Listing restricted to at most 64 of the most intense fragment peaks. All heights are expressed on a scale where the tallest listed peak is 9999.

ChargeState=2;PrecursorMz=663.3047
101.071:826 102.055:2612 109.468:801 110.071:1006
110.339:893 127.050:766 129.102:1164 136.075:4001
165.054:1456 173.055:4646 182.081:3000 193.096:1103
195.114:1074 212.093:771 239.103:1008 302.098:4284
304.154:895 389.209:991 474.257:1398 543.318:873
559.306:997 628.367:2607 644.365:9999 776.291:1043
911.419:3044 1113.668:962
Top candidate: GDELPKDQFGGY [strong, 90%]
Calculated monoisotopic mass: 1324.5935 Da | Precursor error: +1.0 ppm | Cleavages seen: 5 of 11 | Observed mass: 1324.595 Da | Peptide ends: one end was not made by the enzyme | Residues the ladder does not order: G1-D2, P5-G10
Assignments: 182.081 is y1 | 239.103 is y2 | 911.419 is y8 | 173.055 is b2 | 302.098 is b3 | 101.071 is Imm-Q | 102.055 is Imm-E | 136.075 is Imm-Y

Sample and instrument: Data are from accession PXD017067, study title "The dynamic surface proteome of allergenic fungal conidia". Proteolysis was carried out with trypsin. Source instrument: Q Exactive.